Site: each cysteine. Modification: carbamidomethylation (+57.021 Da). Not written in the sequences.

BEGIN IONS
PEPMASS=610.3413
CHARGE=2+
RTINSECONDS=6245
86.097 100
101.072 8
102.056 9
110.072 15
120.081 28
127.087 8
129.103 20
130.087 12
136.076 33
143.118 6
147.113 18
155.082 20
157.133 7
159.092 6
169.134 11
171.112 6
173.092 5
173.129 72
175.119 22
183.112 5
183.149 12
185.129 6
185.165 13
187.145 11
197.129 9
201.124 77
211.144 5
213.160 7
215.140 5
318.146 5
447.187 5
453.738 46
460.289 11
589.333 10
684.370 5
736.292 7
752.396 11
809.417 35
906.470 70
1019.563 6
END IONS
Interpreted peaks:
86.097	imm(L/I)
201.124	b2+
173.129	a2+
906.470	y8+
453.738	y8++
809.417	y7+
136.076	imm(Y)
175.119	y1+
155.082	internal PG
183.149	internal LP-CO
460.289	y4+
752.396	y6+
589.333	y5+
102.056	imm(E)
127.087	internal PG-CO
157.133	internal AI-CO
1019.563	y9+
185.129	internal AI
183.112	b2-H2O+
318.146	internal PGY
211.144	internal LP
447.187	internal PGYE
173.092	internal TA
Sequence: SILPGYETAIR (near certain)
Modified residues: none
Calculated mass: 1218.6608 Da
Mass error: +5.9 ppm
Bonds covered: 7 of 10
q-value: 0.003
Measured neutral mass: 1218.668 Da

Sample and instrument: Organisms in this study: Caenorhabditis elegans and Homo sapiens. The protease here was trypsin. MS2 spectra: HCD, acquired on Q Exactive HF.